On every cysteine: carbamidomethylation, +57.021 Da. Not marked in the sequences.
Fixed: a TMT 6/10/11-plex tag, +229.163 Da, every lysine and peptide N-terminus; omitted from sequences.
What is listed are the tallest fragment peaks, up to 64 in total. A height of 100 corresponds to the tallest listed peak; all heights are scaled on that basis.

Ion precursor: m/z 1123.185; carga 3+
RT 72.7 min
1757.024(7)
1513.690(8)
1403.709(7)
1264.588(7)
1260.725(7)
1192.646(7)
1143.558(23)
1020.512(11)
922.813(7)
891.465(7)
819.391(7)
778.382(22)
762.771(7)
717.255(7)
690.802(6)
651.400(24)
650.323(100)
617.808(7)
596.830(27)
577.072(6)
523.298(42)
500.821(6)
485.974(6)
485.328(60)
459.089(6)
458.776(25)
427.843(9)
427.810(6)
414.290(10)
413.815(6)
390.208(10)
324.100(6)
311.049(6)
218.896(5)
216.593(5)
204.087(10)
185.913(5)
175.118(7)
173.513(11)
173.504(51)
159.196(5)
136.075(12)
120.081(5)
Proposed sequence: ALAPS(ph)PPAEFIYYCVDEDELQPYTNR
Estimated confidence: firm
Close rivals: none close
Chemical formula: C146[13C]4H221N33[15N]O50PS | Calculated mass: 3366.5359 Da | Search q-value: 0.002 | Source protein: Methyl-CpG-binding domain protein 1 (MBD1, Q9UIS9) | Position in protein: 307-332 | Protein's organism: Homo sapiens | Residues whose order the peaks leave open: A1-L2, P4-E9, F10-I11, Y12-D16, E17-D18, P22-Y23, T24-N25
Peaks accounted for:
1757.024(7) "?"
1513.690(8) "?"
1403.709(7) "b11+"
1264.588(7) "y10+"
1260.725(7) "?"
1192.646(7) "b10-H3PO4+"
1143.558(23) "b9+"
1020.512(11) "y8+"
922.813(7) "?"
891.465(7) "y7+"
819.391(7) "?"
778.382(22) "y6+"
762.771(7) "?"
717.255(7) "?"
690.802(6) "?"
651.400(24) "b5-H3PO4+"
650.323(100) "y5+"
617.808(7) "?"
596.830(27) "?"
577.072(6) "?"
523.298(42) "?"
500.821(6) "?"
485.974(6) "?"
485.328(60) "b3+"
459.089(6) "?"
458.776(25) "?"
427.843(9) "?"
427.810(6) "?"
414.290(10) "b2+"
413.815(6) "?"
390.208(10) "y3+"
324.100(6) "YC internal"
311.049(6) "?"
218.896(5) "?"
216.593(5) "?"
204.087(10) "?"
185.913(5) "?"
175.118(7) "y1+"
173.513(11) "?"
173.504(51) "?"
159.196(5) "?"
136.075(12) "immonium Y"
120.081(5) "immonium F"

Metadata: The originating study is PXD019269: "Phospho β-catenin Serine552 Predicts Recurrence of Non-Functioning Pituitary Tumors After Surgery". The sample was sourced from Homo sapiens. Sample conditions: material: pituitary tumour tissue; clinical group: non-functioning pituitary tumour; extract: TiO2 phosphopeptide enrichment; tmt channels: non-invasive/non-recurrent (126), invasive (127, 129), recurrent (130); fraction: bRPLC fraction 10. Proteins were digested with trypsin. Instrument: LTQ Orbitrap (fragmentation by HCD).